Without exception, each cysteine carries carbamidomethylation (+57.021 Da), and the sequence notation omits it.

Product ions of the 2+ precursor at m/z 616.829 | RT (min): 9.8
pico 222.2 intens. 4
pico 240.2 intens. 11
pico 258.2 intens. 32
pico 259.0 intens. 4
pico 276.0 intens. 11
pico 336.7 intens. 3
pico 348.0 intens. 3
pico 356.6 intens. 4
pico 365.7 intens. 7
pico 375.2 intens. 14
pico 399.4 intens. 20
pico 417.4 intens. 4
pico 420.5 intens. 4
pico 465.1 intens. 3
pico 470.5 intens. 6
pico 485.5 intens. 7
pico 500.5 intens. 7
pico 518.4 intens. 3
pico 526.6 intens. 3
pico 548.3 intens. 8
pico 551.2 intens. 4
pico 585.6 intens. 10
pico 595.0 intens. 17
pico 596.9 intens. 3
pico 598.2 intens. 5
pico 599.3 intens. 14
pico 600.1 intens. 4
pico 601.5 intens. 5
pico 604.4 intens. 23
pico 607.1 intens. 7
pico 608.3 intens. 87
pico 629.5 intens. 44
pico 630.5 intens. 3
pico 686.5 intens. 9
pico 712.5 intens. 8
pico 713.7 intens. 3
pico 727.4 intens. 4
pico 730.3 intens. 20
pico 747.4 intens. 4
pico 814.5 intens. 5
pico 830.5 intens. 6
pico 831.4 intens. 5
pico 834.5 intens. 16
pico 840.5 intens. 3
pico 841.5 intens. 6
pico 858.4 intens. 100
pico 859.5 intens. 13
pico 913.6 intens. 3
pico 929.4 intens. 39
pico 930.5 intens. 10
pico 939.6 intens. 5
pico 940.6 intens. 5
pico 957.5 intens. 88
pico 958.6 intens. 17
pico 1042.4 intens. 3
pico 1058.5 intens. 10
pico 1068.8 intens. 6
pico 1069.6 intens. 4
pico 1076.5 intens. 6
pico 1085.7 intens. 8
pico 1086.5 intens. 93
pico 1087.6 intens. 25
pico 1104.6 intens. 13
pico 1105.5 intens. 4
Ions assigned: y2 276.0, y3 375.2, y5 604.4, y7 834.5, y9 1076.5, b3 399.4, b5 629.5, b6 730.3, b7 858.4, b8 957.5, b9 1086.5, y2-18 258.2, b7-18 840.5, b7-17 841.5, b8-18 939.6, y9-18 or a9 1058.5, precursor-18^2 608.3, b5+i 630.5, b7+i 859.5, b8+i 958.6, b9+i 1087.6
Shortlist:
#1 RIETETQVEK: almost certain
Modifications: none | Formula: C51H89N15O20 | Calculated monoisotopic mass: 1231.6408 Da | Bonds covered: 7 of 9 | Protein match: Ketol-acid reductoisomerase (NADP(+)) (ilvC, A0A1F2PJ06) | Position in protein: 307-316 | Neutral mass: 1231.643 Da | Residues whose order the peaks leave open: I2-E3, T4-E5

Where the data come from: Species listed for the study: Acetobacterium wieringae and Anaerotignum neopropionicum DSM 3847. Conditions of this sample: strain: Acetobacterium wieringae strain JM + Anaerotignum neopropionicum DSM 3847; material: cell pellet; treatment: carbon monoxide with 20 mM acetate; medium: basal medium with 1 mM formate, 0.1 g/L yeast extract, 20 mM acetate, CO/N2/CO2 (50:30:20) headspace; time: day 4; extract: SDS lysate, in-gel trypsin digest; fraction: gel slice 2. Protease for the digest: trypsin. Measured on LTQ Orbitrap (CID). Fragment m/z values are accurate only to about 0.5.